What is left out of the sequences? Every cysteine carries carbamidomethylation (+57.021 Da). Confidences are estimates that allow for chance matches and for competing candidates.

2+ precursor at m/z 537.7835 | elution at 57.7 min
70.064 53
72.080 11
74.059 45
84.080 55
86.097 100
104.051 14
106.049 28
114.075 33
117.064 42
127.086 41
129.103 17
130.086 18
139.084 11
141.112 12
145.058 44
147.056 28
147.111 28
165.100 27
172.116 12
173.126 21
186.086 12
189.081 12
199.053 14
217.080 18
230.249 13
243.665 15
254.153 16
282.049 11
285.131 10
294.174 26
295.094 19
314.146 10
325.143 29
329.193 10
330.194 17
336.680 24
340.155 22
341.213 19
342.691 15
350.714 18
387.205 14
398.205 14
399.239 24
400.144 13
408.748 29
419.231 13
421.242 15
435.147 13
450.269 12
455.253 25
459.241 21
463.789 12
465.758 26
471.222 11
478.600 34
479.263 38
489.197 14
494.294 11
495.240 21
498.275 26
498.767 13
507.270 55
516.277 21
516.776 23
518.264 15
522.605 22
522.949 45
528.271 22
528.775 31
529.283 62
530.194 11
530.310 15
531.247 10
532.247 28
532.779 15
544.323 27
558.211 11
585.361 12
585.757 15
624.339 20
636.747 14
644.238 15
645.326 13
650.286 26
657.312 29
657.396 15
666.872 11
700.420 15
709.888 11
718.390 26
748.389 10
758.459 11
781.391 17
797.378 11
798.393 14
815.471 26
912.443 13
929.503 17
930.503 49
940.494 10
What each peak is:
y1: 147.111
y4: 544.323
y5: 657.396
y6: 758.459
y7: 815.471
y8: 930.503
y8++: 465.758
b1: 145.058
b5: 531.247
b7: 781.391
y1-H2O: 129.103
y1-NH3: 130.086
y7-H2O++: 399.239
b4-H2O: 400.144
a1: 117.064
prec-H2O++: 528.775
immonium T: 74.059
immonium K-NH3: 84.080
immonium L/I: 86.097
Matches: {"[Carbamyl]-TDGTILHFK": 0.90}
Modifications: carbamylation on the N-terminus; Chemical formula: C48H75N13O15; Theoretical neutral mass: 1073.5506 Da; Intensity explained: 27%; Backbone bonds with an ion: 7 of 8; Source protein: Large ribosomal subunit protein eL24 (rpl24A, I3R867)

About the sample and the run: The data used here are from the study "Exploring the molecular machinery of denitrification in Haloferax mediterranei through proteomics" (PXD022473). The sample analysed here came from Haloferax mediterranei ATCC 33500. Digestion was done with trypsin. Fragmentation method: CID.